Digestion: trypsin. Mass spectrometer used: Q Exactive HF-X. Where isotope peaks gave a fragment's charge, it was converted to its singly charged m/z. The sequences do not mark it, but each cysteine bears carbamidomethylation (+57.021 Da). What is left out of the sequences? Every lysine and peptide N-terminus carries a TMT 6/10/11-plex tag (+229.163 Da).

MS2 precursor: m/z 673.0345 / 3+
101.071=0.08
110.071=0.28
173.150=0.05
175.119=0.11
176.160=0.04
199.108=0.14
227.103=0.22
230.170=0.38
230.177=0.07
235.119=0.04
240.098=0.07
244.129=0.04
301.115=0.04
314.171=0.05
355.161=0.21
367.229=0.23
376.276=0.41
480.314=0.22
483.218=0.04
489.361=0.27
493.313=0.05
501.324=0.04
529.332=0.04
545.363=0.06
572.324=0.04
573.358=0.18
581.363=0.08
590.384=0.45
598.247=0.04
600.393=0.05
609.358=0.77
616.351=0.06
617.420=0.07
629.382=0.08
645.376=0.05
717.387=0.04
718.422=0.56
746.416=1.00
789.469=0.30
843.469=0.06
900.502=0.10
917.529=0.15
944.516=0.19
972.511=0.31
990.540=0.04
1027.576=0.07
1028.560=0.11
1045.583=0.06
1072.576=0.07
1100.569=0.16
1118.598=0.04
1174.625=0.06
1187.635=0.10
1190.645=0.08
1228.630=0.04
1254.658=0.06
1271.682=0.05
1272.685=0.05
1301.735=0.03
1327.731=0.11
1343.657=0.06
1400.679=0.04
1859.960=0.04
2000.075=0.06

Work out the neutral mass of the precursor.
Computed: 2016.082 Da. Method: (m/z − 1.00728) × 3.

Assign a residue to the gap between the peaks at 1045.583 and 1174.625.
Observed 129.042, residue mass 129.043, matched to glutamate (E).

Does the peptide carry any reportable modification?
The answer is no.

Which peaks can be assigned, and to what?
101.07 (imm. Q) | 110.07 (imm. H) | 199.11 (int(PE-CO)) | 227.10 (int(PE)) | 230.17 (tag ion) | 235.12 (int(HP)) | 301.12 (int(QDG)) | 355.16 (int(PEQ)) | 367.23 (b1+) | 376.28 (y1+) | 480.31 (b2+) | 483.22 (int(PEQQ)) | 489.36 (y2+) | 581.36 (a3+) | 598.25 (int(PEQQD)) | 600.39 (y3-NH3+) | 609.36 (b3+) | 617.42 (y3+) | 718.42 (a4+) | 746.42 (b4+) | 789.47 (y5+) | 843.47 (b5+) | 900.50 (y6-NH3+) | 917.53 (y6+) | 944.52 (a6+) | 972.51 (b6+) | 1027.58 (y7-H2O+) | 1028.56 (y7-NH3+) | 1045.58 (y7+) | 1072.58 (a7+) | 1100.57 (b7+) | 1174.63 (y8+) | 1228.63 (b8+) | 1254.66 (y9-NH3+) | 1271.68 (y9+) | 1272.69 (y9+ iso1) | 1343.66 (b9+) | 1400.68 (b10+)

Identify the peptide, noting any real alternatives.
HLEHPEQQDGQLK
Confidence: very high, 99%
Other candidates: none in contention

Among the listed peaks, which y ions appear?
y1, y2, y3, y5, y6, y7, y8 and y9.